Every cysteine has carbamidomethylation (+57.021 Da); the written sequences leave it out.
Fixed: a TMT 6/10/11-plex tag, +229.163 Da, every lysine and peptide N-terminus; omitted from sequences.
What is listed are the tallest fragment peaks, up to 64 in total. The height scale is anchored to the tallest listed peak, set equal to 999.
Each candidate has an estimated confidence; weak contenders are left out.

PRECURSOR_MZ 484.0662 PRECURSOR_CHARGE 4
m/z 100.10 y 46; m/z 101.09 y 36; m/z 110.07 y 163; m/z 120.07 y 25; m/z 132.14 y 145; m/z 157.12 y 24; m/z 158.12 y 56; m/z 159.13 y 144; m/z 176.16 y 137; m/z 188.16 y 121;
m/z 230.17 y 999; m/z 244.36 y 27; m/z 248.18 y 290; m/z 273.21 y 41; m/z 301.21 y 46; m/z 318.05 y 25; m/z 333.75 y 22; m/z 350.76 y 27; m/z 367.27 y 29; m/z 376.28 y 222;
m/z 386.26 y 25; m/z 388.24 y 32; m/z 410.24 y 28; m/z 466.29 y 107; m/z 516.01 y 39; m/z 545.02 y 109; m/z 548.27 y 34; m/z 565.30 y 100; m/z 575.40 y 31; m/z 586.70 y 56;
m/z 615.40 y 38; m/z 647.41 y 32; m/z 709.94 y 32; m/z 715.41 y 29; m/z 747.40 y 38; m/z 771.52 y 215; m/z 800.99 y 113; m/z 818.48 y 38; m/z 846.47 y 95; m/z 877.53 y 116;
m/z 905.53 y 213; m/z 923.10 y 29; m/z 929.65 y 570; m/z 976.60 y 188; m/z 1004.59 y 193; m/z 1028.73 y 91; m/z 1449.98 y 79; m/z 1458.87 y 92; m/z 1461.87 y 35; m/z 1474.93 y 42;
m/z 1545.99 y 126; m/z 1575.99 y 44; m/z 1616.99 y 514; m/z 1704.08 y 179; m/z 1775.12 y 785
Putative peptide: ASCKVPVKK - near certain
PTMs: only the fixed ones
Formula: C76[13C]16H161N17[15N]4O20S
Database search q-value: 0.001
Protein's organism: Homo sapiens
Order taken from the database: P6-V7
Peak annotations: 376.28: y(1), 367.27: y(2)^2, 929.65: y(4), 1028.73: y(5), 516.01: y(7)^3, 545.02: y(8)^3, 301.21: b(1), 388.24: b(2), 548.27: b(3), 905.53: b(4), 1004.59: b(5), 273.21: a(1), 877.53: a(4), 976.60: a(5), 230.17: tag ion

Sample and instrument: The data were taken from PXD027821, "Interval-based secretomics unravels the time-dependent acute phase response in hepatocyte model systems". Species: Homo sapiens. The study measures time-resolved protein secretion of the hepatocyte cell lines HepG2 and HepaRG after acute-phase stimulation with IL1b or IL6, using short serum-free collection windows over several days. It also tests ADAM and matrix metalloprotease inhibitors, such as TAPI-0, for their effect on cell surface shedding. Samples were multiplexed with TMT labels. Conditions of this sample: material: secretome (cell culture supernatant). The protein sample was treated with trypsin for digestion. Mass spectrometer: Q Exactive.